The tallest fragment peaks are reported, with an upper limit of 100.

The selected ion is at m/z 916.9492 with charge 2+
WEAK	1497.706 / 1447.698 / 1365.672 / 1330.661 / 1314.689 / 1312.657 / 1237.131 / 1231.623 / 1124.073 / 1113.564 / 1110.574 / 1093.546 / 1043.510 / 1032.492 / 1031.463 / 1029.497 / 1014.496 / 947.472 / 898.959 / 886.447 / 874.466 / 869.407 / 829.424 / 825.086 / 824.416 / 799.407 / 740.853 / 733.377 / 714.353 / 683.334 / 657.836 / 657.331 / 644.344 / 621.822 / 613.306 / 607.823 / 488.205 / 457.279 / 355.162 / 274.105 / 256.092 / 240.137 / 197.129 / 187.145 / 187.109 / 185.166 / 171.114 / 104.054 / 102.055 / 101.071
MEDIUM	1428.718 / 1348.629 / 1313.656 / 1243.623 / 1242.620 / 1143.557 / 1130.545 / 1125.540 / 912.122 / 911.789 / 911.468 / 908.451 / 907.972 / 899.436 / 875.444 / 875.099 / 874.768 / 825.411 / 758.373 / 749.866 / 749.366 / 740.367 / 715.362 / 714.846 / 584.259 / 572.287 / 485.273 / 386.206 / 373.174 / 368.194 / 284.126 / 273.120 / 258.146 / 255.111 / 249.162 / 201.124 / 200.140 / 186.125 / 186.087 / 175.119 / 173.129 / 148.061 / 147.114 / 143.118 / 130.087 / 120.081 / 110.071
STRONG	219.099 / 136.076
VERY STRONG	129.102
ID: GQSLVDNTAKEVADSVAQ(deam)
How sure: 0.99
Mods: deamidation on Q18
Matched intensity: 41%
Bond coverage: 13 of 17
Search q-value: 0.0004
Observed mass: 1831.884 Da
Order taken from the database: G1-Q2, D6-N7, T8-A9, K10-E11
Assignments:
101.071,Imm-Q
102.055,Imm-E
148.061,y1+
186.087,b2+
219.099,y2+
240.137,internal SVA-H2O
255.111,b3-H2O+
256.092,b3-NH3+
258.146,internal SVA
273.120,b3+
274.105,internal ADS
368.194,b4-H2O+
373.174,internal VADS
386.206,b4+
457.279,a5+
485.273,b5+
572.287,b11++
613.306,b12-NH3++
621.822,b12++
657.331,b13++
657.836,b13++ isotope
714.353,b7+
714.846,b14++
749.366,b15-H2O++
749.866,b15-NH3++
758.373,b15++
824.416,y16++
869.407,b9-NH3+
908.451,p-NH3++
947.472,y9+
1125.540,b11-H2O+
1143.557,b11+
1242.620,b12+
1243.623,b12+ isotope
1313.656,b13+
1348.629,y13+
1428.718,b14+
1447.698,y14+
1497.706,b15-H2O+

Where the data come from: Species in the dataset: Nitratidesulfovibrio vulgaris str. Hildenborough and Methanococcus maripaludis S2. Digest: trypsin. Setup: Orbitrap Exploris 480, HCD.